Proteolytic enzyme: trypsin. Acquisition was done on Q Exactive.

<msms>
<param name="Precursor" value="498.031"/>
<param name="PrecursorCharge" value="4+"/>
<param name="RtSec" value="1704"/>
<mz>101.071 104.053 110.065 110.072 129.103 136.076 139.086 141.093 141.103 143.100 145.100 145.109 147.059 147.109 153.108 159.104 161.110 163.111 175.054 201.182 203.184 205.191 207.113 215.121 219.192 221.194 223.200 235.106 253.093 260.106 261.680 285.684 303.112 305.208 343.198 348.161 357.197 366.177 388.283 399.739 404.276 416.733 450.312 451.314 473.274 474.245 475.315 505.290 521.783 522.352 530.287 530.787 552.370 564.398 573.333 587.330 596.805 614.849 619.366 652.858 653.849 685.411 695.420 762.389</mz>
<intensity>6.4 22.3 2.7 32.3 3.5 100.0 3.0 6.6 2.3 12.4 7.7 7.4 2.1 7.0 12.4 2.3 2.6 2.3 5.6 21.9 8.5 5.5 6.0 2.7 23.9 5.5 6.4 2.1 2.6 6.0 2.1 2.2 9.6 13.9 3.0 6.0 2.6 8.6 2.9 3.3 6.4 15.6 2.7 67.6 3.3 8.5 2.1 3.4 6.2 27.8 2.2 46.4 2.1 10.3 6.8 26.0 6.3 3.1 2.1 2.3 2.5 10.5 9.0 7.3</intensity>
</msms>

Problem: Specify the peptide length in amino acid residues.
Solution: 11 amino acid residues.

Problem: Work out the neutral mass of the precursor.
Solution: 1988.095 Da, from (m/z − 1.00728) × 4.

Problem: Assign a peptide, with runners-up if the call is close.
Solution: LDHK(itraq8)FDLMYAK(itraq8)
Confidence in the match: 0.99

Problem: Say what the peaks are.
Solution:
- 451.314: y1
- 522.352: y2
- 261.680: y2(2+)
- 685.411: y3
- 366.177: b3
- 399.739: b4(2+)
- 473.274: b5(2+)
- 530.787: b6(2+)
- 587.330: b7(2+)
- 652.858: b8(2+)
- 348.161: b3-18
- 521.783: b6-18(2+)
- 207.113: int YA-28
- 235.106: int YA
- 253.093: int DH
- 104.053: imm(M)
- 110.072: imm(H)
- 136.076: imm(Y)

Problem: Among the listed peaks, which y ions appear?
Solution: y1, y2 and y3.

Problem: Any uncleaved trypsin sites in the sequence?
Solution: The chain stayed uncut after K4, which makes 1.

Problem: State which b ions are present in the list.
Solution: b3, b4, b5, b6, b7 and b8.